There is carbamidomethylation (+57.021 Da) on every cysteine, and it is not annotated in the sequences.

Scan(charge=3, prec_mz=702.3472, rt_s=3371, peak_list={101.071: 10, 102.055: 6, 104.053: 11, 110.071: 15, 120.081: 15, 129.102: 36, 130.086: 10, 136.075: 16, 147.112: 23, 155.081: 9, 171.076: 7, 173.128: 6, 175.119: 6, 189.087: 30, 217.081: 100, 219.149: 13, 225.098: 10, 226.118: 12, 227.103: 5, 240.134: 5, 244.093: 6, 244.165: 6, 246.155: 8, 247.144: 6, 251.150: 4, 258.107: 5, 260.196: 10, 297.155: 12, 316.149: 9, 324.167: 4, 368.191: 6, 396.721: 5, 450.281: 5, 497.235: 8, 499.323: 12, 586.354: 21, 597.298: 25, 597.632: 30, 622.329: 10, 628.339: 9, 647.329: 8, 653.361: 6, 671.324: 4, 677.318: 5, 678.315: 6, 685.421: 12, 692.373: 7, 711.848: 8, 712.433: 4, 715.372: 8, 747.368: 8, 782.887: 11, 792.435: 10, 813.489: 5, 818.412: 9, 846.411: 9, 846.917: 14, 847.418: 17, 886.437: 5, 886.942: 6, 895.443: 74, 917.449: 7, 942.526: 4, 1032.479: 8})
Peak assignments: {"imm E": 102.06, "imm F": 120.08, "y1-H2O": 129.10, "y1-NH3": 130.09, "y1": 147.11, "PG internal": 155.08, "a2": 189.09, "b2": 217.08, "PGA internal": 226.12, "AEG internal": 258.11, "PGAA internal": 297.16, "b3": 316.15, "PGAAA internal": 368.19, "y7²⁺": 396.72, "y3": 450.28, "PGAAAE internal": 497.24, "y20³⁺": 597.30, "y20³⁺ iso1": 597.63, "y5": 622.33, "y14²⁺": 647.33, "y15²⁺": 711.85, "y16²⁺": 747.37, "y17²⁺": 782.89, "y7": 792.44, "y18²⁺": 818.41, "y19²⁺": 846.92, "y19²⁺ iso1": 847.42, "y20-H2O²⁺": 886.44, "y20-H2O²⁺ iso1": 886.94, "y20²⁺": 895.44}
Best candidate: SEVPGAAAEGSGGSGVGIGDRFK
Confidence: confident, 99%
Modified residues: none
Molecular formula: C88H141N27O33
Precursor error: +0.6 ppm
Bonds covered: 12 of 22
Protein match: Endoplasmic reticulum membrane protein complex subunit 7 (EMC7, Q9NPA0)
Location: 24-46
Organism: Homo sapiens
Precursor neutral mass: 2104.020 Da

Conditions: Source species: Homo sapiens. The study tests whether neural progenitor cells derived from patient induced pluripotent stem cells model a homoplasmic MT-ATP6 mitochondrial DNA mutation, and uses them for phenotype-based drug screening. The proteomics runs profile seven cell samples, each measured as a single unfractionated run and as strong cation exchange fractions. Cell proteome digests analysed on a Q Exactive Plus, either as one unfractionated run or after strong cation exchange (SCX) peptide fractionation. The sample: method: strong cation exchange fractionation; extract: strong cation exchange peptide fraction; fraction: SCX fraction 5. Fragmentation type: HCD.